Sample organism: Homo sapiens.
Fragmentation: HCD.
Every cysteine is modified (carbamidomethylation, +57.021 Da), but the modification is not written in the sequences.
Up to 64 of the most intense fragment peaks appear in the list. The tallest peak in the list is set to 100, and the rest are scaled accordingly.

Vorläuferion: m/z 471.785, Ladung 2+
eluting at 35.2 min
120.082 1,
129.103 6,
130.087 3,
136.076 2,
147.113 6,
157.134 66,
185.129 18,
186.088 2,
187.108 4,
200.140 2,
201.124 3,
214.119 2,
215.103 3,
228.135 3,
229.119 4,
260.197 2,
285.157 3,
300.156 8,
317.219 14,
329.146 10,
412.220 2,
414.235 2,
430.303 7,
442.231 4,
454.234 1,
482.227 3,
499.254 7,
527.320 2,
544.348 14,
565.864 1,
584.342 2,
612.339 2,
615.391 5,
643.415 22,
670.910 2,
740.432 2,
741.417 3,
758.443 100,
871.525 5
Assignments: 129.103 y1-H2O, 130.087 y1-NH3, 147.113 y1, 157.134 a2, 185.129 b2, 187.108 internal DV-CO, 200.140 internal NI-CO, 201.124 internal LD-CO, 214.119 internal VN, 215.103 internal DV, 228.135 internal NI, 229.119 internal LD, 260.197 y2, 285.157 internal NIG, 300.156 b3, 317.219 y3, 329.146 internal DVN, 430.303 y4, 442.231 internal LDVN, 527.320 y5-NH3, 544.348 y5, 643.415 y6, 740.432 y7-H2O, 741.417 y7-NH3, 758.443 y7, 871.525 y8
Plausible peptides:
1. ALDVNIGIK (0.99)
Mods: none | Molecular formula: C42H75N11O13 | Monoisotopic mass: 941.5546 Da | Share of listed intensity explained: 90% | Protein match: Gamma-butyrobetaine dioxygenase (BBOX1, O75936) | Position in protein: 57-65 | Species: Homo sapiens | Neutral mass: 941.555 Da | Order not shown by the fragments: none